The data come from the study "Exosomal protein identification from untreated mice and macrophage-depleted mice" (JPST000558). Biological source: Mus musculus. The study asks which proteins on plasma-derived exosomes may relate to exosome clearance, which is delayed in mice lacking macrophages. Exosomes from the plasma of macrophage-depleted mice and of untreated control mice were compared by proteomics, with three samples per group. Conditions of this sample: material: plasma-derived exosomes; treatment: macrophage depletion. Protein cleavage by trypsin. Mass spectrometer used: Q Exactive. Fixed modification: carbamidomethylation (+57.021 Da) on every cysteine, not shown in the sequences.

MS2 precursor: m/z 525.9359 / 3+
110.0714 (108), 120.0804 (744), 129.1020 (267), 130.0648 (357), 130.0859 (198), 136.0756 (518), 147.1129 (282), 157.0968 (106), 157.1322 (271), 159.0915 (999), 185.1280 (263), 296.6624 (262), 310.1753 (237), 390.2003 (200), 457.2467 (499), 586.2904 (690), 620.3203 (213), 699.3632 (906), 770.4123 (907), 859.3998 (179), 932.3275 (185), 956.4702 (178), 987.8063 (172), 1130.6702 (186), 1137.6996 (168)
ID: SPQHGLWALEFYK
Conf.: 0.99
Competing matches: nothing close
Modified residues: none
Elemental formula: C76H106N18O19
Theoretical neutral mass: 1574.7882 Da
Precursor mass error: -1.5 ppm
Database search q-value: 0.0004
Protein match: Isoform 2 of Butyrophilin-like protein 10 (Btnl10, Q9JK39-2)
Position in protein: 386-398
Protein's organism: Mus musculus
Neutral mass: 1574.786 Da
Order taken from the database: S1-L6
Peak assignments:
- Imm-H, 110.07
- Imm-F, 120.08
- y1-H2O, 129.10
- y1-NH3, 130.09
- Imm-Y, 136.08
- y1, 147.11
- a2, 157.10
- internal AL-CO, 157.13
- Imm-W, 159.09
- internal AL, 185.13
- y2, 310.18
- internal LEF, 390.20
- y3, 457.25
- y4, 586.29
- b6, 620.32
- y5, 699.36
- y6, 770.41
- y7, 956.47